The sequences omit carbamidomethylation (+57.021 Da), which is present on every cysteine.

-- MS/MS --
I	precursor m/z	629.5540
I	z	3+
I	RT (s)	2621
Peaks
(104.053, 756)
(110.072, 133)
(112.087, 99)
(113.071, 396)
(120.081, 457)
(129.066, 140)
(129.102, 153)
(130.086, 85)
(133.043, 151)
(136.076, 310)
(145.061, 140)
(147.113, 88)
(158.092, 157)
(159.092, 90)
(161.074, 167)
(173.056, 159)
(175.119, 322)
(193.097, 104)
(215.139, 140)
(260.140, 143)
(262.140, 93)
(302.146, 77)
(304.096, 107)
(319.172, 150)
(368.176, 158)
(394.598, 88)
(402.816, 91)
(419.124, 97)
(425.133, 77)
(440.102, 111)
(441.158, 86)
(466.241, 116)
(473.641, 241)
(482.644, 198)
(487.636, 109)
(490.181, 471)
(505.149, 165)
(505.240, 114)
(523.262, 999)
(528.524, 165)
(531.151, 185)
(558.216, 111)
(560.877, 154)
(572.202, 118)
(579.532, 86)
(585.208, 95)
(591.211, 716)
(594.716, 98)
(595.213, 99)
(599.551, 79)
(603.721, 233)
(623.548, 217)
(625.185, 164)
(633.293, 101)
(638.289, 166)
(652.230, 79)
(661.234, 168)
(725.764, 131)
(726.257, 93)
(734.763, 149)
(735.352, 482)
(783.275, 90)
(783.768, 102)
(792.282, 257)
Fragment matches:
y1 175.119
y3 319.172
y4 466.241
y5 523.262
y6 638.289
y7++ 368.176
y11++ 661.234
y12++ 734.763
y13++ 792.282
y13+++ 528.524
y14+++ 572.202
y15+++ 591.211
b2 173.056
b3 304.096
b4 419.124
y1-NH3 158.092
y3-NH3 302.146
y11-H2O++ 652.230
y12-H2O++ 725.764
y12-NH3++ 726.257
y13-H2O++ 783.275
y13-NH3++ 783.768
a2 145.061
precursor-H2O+++ 623.548
immonium M 104.053
immonium R-NH3 112.087
immonium F 120.081
immonium C(cam) 133.043
Leading candidate: DGMDFDCLCPDGFSGR with a calcium ion in place of two protons (+37.947 Da); the site is not settled
Reliability: 90%

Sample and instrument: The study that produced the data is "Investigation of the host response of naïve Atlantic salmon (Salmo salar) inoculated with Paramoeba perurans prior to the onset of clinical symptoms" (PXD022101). Taxon: Salmo salar. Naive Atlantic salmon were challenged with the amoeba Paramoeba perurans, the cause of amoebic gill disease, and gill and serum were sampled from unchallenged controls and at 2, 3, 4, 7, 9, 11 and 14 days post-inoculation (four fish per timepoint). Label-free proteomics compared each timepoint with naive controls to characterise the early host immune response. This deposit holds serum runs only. Conditions of this sample: material: blood serum. Protein digestion was performed with trypsin. Run on Q Exactive, fragmented with HCD.